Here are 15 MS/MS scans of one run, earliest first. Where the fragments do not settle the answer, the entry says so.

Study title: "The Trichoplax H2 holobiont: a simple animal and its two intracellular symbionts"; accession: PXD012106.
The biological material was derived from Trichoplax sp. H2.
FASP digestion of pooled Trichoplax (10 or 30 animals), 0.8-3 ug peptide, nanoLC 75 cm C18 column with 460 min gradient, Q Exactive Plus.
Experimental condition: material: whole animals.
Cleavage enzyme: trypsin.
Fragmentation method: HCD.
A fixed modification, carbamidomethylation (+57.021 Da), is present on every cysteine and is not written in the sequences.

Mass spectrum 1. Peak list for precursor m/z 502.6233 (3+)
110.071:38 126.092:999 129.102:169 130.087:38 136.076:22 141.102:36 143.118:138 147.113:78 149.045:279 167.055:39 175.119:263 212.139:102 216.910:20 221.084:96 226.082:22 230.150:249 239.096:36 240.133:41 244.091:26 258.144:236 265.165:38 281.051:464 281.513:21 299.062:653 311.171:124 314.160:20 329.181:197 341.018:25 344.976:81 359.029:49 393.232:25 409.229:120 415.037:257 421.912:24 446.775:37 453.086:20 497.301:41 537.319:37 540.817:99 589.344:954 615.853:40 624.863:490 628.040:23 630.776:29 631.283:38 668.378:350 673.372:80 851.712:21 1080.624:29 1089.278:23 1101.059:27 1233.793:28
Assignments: none made
Best match: no reliable match

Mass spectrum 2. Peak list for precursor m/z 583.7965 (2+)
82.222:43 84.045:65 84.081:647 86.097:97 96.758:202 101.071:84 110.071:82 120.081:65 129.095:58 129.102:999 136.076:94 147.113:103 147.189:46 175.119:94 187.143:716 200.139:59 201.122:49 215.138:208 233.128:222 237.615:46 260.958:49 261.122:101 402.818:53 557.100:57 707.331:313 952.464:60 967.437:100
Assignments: none made
Best match: no peptide assigned

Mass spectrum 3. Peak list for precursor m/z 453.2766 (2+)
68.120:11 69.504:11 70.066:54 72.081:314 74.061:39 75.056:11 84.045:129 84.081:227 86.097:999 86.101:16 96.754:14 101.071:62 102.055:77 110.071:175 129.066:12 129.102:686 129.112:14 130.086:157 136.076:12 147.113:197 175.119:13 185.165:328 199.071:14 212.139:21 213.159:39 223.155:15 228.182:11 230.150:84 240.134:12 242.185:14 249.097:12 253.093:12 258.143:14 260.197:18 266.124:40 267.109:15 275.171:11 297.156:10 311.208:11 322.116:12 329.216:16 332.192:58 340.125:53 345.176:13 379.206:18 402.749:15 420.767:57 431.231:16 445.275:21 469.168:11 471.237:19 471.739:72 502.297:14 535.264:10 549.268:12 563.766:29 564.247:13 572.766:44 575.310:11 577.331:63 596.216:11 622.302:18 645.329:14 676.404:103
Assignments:
ion	m/z
imm. P	70.066
imm. V	72.081
a1	74.061
imm. K-NH3	84.081
imm. L/I	86.097
y1-H2O	129.102
y1-NH3	130.086
imm. Y	136.076
y1	147.113
b2-H2O	212.139
b2	230.150
y2-H2O	242.185
y2	260.197
b3-H2O	311.208
b3	329.216
y7 2+	402.749
int. GPYL	431.231
y5	577.331
y6	676.404
Best match: TKVGPYLK
Probability correct: 70%
Could also be: something unlisted (30%)

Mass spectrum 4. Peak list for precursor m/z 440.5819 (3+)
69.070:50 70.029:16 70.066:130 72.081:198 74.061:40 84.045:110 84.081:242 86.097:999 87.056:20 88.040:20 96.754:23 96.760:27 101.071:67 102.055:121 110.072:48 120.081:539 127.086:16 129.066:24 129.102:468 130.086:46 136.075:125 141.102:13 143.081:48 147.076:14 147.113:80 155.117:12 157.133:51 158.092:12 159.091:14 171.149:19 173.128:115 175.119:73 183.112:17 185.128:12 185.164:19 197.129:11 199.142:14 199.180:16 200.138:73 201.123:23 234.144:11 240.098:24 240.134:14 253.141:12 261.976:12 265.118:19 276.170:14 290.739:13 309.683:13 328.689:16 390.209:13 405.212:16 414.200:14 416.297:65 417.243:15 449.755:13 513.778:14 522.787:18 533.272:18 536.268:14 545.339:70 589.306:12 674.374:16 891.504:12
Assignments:
ion	m/z
y1 2+	74.061
imm. E-H2O	84.045
imm. K-NH3	84.081
imm. L/I	86.097
imm. Q	101.071
imm. E	102.055
imm. F	120.081
y1-H2O	129.102
y1-NH3	130.086
y1	147.113
y3-NH3 2+	200.138
b2	276.170
y5-H2O 2+	328.689
b3	405.212
y3	416.297
y7-NH3 2+	449.755
y8-H2O 2+	513.778
y8 2+	522.787
b4	533.272
y4	545.339
Best match: FKEQIEELRK
Probability correct: 85%
Could also be: something unlisted (15%)
Mass error: -0.5 ppm
Explained intensity: 68%

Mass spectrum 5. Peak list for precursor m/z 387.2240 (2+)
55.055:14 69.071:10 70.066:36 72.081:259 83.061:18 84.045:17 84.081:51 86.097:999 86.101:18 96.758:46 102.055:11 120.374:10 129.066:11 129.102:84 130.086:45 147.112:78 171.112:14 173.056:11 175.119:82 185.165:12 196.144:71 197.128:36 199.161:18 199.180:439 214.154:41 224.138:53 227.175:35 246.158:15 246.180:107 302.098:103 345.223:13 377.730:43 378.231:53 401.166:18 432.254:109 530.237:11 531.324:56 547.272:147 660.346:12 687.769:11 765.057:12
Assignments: none made
Best match: unknown

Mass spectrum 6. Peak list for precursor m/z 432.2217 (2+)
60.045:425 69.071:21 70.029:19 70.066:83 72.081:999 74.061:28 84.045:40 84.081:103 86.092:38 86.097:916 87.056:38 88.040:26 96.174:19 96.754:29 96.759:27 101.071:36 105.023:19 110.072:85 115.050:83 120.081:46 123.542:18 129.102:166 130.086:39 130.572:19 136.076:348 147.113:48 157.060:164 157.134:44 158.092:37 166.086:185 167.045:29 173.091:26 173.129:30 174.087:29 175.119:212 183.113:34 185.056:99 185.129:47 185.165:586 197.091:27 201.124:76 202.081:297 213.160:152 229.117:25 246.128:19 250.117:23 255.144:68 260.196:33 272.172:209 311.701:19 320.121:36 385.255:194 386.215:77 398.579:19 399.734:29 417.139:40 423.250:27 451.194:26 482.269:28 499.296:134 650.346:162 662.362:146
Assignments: none made
Best match: no peptide assigned

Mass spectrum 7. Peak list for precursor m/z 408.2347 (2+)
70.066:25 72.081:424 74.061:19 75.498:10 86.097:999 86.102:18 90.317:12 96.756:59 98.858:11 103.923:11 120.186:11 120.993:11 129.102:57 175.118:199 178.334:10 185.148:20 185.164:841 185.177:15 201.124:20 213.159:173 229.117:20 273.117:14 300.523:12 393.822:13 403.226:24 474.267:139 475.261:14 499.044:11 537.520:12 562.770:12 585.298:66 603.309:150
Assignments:
ion	m/z
imm. V	72.081
imm. L/I	86.097
y1	175.118
a2	185.164
int. VE-CO	201.124
b2	213.159
int. VE	229.117
y2-NH3	273.117
y3	403.226
y4	474.267
y5-H2O	585.298
y5	603.309
Best match: LVEALDR
Probability correct: 60%
Could also be: something unlisted (40%)

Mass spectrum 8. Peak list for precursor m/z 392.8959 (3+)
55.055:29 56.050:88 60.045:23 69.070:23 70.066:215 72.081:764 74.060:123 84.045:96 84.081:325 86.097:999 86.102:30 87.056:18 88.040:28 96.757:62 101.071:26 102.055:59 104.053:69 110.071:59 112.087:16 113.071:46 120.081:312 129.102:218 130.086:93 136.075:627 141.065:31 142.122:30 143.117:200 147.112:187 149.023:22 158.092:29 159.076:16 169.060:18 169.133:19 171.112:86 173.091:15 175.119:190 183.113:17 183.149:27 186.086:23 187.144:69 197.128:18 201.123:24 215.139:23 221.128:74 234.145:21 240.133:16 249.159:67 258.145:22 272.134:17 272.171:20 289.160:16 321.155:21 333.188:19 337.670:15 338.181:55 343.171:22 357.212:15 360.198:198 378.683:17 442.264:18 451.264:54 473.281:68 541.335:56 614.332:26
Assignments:
ion	m/z
imm. V	72.081
imm. E-H2O	84.045
imm. K-NH3	84.081
imm. L/I	86.097
imm. N	87.056
imm. E	102.055
imm. R-NH3	112.087
imm. Y	136.075
int. AV-CO	143.117
y1-NH3	158.092
int. AV	171.112
y1	175.119
int. AN	186.086
b2-H2O	240.133
b2	258.145
y2-NH3	272.134
y2	289.160
y3-NH3	343.171
y3	360.198
b4	442.264
y4	473.281
b5	541.335
Best match: KEIAVYIANR
Probability correct: 98%
Mass error: -0.3 ppm
Explained intensity: 62%

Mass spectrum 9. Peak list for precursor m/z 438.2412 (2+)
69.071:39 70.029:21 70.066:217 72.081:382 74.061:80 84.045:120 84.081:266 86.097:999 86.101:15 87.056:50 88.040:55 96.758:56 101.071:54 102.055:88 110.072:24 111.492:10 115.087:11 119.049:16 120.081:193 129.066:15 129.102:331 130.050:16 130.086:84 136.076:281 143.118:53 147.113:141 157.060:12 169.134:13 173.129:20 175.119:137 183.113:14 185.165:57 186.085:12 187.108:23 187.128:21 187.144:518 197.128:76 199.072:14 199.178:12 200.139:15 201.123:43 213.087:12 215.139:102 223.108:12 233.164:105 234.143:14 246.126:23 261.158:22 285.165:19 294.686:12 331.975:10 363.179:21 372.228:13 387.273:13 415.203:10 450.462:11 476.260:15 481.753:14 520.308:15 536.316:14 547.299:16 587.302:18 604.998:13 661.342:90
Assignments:
ion	m/z
a1	74.061
imm. L/I	86.097
imm. N	87.056
y1	175.119
a2	187.144
b2-H2O	197.128
b2	215.139
y3	363.179
y4	476.260
y5	547.299
y6	661.342
Best match: TINAIGMR
Probability correct: 70%
Could also be: something unlisted (30%)

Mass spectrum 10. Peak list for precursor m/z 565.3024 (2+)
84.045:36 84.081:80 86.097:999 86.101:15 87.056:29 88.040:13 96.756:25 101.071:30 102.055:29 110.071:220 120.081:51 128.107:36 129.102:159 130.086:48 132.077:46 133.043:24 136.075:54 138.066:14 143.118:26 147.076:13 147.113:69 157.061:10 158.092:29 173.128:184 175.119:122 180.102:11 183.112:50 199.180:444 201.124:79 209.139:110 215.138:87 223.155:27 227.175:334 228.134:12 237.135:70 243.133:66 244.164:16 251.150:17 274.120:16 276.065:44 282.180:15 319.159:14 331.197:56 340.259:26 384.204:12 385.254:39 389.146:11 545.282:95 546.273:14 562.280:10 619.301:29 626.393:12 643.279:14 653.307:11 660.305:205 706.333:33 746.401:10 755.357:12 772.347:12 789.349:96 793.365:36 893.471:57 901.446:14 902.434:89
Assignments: none made
Best match: not identified

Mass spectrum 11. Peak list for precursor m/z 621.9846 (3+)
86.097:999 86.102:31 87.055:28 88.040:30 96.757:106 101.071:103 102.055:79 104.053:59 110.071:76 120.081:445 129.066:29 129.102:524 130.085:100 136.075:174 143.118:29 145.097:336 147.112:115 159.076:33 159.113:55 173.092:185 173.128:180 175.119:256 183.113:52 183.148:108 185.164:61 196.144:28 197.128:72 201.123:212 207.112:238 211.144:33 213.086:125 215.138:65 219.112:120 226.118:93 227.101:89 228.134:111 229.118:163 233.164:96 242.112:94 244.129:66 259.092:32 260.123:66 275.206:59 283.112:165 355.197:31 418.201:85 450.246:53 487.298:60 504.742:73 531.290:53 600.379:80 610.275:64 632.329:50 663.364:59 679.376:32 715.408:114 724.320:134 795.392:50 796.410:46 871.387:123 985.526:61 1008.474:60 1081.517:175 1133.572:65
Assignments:
ion	m/z
imm. L/I	86.097
imm. N	87.055
imm. D	88.040
imm. M	104.053
imm. F	120.081
y1	175.119
b2	228.134
y4	487.298
y5	600.379
y6	715.408
Best match: LNFM[Oxidation]DNKGNVDIVNVR
Probability correct: 85%
Could also be: something unlisted (15%)
Mass error: +0.6 ppm
Explained intensity: 29%
Another precursor seems to contribute: M[Oxidation]YDDDKPIFNCFQR [z=3] - y3 450.246, y4 610.275, y5 724.320, y6 871.387, y8 1081.517

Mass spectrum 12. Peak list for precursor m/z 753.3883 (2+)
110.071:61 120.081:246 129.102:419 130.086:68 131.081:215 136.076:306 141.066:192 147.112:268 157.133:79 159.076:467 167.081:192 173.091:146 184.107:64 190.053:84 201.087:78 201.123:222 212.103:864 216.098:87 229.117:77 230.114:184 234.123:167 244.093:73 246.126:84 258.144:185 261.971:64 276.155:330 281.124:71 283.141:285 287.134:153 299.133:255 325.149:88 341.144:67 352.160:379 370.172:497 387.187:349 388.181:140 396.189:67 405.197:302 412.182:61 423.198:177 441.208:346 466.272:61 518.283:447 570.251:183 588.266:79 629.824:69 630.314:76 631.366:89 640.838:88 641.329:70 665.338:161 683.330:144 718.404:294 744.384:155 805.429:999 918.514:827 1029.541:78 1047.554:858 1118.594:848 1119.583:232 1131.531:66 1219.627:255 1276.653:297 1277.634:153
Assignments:
ion	m/z
y1-H2O	129.102
y1-NH3	130.086
y1	147.112
b2	258.144
y2	276.155
b3	387.187
y3	405.197
y4	518.283
p-H2O 2+	744.384
y9	1119.583
Best match: EKENRLM[Oxidation]AIEEK
Probability correct: 60%
Could also be: something unlisted (40%)

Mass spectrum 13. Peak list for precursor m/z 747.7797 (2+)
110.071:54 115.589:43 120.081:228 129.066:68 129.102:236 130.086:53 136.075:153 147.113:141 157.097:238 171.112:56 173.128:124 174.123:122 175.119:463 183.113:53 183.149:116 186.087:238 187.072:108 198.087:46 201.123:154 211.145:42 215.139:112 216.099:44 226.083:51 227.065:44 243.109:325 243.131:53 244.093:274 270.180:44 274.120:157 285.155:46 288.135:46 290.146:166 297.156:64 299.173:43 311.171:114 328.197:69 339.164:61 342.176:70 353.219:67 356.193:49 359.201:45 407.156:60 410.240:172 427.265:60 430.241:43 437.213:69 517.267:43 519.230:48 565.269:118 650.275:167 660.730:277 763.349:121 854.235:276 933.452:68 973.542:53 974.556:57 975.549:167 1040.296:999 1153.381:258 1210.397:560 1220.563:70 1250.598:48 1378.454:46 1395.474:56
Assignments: none made
Best match: no reliable match

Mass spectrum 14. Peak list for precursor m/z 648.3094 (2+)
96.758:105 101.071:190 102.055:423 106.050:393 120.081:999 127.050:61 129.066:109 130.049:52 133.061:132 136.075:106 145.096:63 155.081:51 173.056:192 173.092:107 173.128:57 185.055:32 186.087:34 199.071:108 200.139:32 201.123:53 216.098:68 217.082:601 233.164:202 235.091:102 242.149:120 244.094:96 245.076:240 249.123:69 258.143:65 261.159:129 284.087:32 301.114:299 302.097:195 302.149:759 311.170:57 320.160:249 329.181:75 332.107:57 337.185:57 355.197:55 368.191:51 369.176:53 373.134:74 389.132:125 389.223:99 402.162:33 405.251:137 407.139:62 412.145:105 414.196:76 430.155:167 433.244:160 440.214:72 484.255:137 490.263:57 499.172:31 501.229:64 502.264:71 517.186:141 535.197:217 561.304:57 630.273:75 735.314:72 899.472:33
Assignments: none made
Best match: unassigned

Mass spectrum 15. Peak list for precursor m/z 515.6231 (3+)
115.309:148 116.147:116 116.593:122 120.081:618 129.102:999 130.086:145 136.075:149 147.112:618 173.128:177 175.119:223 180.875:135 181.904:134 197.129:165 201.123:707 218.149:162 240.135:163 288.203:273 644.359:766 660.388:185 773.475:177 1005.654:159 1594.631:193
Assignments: none made
Best match: no reliable match